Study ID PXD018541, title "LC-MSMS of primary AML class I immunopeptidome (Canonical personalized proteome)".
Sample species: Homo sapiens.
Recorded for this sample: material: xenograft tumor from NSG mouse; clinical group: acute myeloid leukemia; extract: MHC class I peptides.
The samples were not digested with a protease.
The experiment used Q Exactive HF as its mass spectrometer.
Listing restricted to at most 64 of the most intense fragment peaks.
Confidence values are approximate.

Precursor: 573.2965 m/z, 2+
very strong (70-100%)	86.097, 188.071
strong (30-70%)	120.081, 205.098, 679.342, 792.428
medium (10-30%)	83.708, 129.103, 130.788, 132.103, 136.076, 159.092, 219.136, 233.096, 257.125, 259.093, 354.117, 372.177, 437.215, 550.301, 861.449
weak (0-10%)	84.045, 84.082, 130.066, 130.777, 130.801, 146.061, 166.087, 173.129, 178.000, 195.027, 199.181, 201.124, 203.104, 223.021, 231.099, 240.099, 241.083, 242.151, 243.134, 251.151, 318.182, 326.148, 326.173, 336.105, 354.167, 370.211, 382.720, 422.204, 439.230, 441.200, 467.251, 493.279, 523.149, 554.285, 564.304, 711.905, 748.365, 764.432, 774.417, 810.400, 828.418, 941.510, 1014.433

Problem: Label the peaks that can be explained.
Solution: E-H2O immonium 84.045 | L/I immonium 86.097 | W immonium 159.092 | y1 205.098 | a2 231.099 | b2-H2O 241.083 | b2 259.093 | y2 318.182 | b3-H2O 354.167 | internal LQQ 370.211 | b3 372.177 | b4-H2O 467.251 | y6 774.417 | b7-H2O 810.400 | b7 828.418

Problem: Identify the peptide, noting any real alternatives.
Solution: EEILQQSLW, very high, 99%

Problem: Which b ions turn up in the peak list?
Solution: b2, b3 and b7.